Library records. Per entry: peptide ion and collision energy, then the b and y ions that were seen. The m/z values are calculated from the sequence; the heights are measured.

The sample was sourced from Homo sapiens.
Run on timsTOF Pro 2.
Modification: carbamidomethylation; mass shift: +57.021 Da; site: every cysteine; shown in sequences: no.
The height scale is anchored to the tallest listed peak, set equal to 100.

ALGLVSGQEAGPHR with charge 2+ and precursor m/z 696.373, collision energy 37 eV
(242.15 24) = b3;
(355.23 10) = b4;
(409.23 12) = y3;
(454.30 26) = b5;
(466.25 11) = y4;
(537.29 20) = y5;
(666.33 19) = y6;
(794.39 16) = y7;
(851.41 19) = y8;
(855.46 18) = b9;
(938.44 100) = y9;
(1037.51 25) = y10;
(1207.62 29) = y12;
(1217.63 21) = b13

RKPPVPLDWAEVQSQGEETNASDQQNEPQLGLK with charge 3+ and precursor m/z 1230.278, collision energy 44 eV
(655.41 38) = y6;
(788.51 59) = b7;
(802.43 100) = b14^2;
(866.46 72) = b15^2;
(898.50 43) = y8;
(903.54 52) = b8;
(1024.02 49) = b18^2;
(1268.11 61) = b23^2;
(1269.64 68) = y11;
(1356.68 39) = y12;
(1453.19 69) = b26^2;
(1556.23 44) = y28^2;
(1605.76 29) = y29^2

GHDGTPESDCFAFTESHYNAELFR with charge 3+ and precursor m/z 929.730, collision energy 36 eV
(310.11 68) = b3;
(468.18 21) = b5;
(564.31 51) = y4;
(602.22 94) = b11^2;
(711.27 55) = b13^2;
(781.31 24) = b8;
(869.84 100) = b16^2;
(912.46 40) = y7;
(1049.52 31) = y8;
(1136.55 53) = y9;
(1160.50 36) = y19^2;
(1239.54 52) = y21^2;
(1274.47 23) = b12;
(1297.05 34) = y22^2;
(1366.64 42) = y11;
(1513.71 37) = y12

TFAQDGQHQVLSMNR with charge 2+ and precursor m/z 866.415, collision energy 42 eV
(507.23 51) = y4;
(620.32 75) = y5;
(719.39 59) = y6;
(984.50 100) = y8;
(1013.44 83) = b9;
(1284.61 49) = y11

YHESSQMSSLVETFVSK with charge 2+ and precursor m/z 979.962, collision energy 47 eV
(301.13 25) = b2;
(333.21 23) = y3;
(430.17 100) = b3;
(480.28 37) = y4;
(517.20 36) = b4;
(581.33 51) = y5;
(604.24 23) = b5;
(710.37 18) = y6;
(732.29 18) = b6;
(809.44 18) = y7;
(863.34 29) = b7;
(922.52 35) = y8;
(950.37 27) = b8;
(1009.56 11) = y9;
(1037.40 19) = b9;
(1096.59 22) = y10;
(1150.48 25) = b10;
(1227.63 13) = y11;
(1442.72 22) = y13;
(1529.75 29) = y14;
(1658.79 8) = y15

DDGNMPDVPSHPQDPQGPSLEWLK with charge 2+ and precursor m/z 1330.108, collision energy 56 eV
(745.25 57) = b7;
(844.31 30) = b8;
(929.51 100) = y8;
(1154.62 35) = y10;
(1165.46 21) = b11;
(1494.76 54) = y13

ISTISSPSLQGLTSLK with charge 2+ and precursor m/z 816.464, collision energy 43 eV
(302.17 81) = b3;
(347.23 100) = y3;
(448.28 93) = y4;
(618.38 57) = y6;
(746.44 98) = y7;
(859.52 56) = y8;
(946.56 45) = y9;
(1043.61 55) = y10;
(1130.64 39) = y11;
(1217.67 54) = y12

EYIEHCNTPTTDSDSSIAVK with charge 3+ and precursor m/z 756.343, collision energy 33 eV
(416.67 6) = b6^2;
(517.33 55) = y5;
(610.80 100) = y12^2;
(806.43 43) = y8;
(832.33 29) = b6;
(921.45 80) = y9;
(946.37 52) = b7;
(1022.50 73) = y10;
(1220.60 66) = y12

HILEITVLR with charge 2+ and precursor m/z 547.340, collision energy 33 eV
(488.32 42) = y4;
(493.28 34) = b4;
(601.40 46) = y5;
(730.45 61) = y6;
(806.48 48) = b7;
(843.53 100) = y7;
(919.56 44) = b8;
(956.61 42) = y8

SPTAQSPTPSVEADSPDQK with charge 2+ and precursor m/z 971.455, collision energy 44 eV
(357.18 72) = b4;
(390.20 50) = y3;
(485.24 91) = b5;
(487.25 51) = y4;
(572.27 55) = b6;
(574.28 45) = y5;
(760.35 100) = y7;
(770.37 74) = b8;
(988.46 83) = y9;
(1172.54 59) = y11;
(1370.64 92) = y13;
(1457.68 55) = y14

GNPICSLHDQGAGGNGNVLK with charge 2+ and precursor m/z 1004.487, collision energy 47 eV
(269.12 36) = b3;
(382.21 57) = b4;
(473.31 48) = y4;
(530.33 48) = y5;
(542.24 44) = b5;
(629.27 71) = b6;
(644.37 100) = y6;
(701.39 51) = y7;
(742.36 49) = b7;
(758.42 57) = y8;
(829.45 47) = y9;
(879.41 34) = b8;
(886.47 57) = y10;
(994.44 16) = b9;
(1014.53 24) = y11;
(1122.50 38) = b10;
(1129.56 45) = y12;
(1179.52 53) = b11;
(1266.62 23) = y13;
(1649.71 46) = b17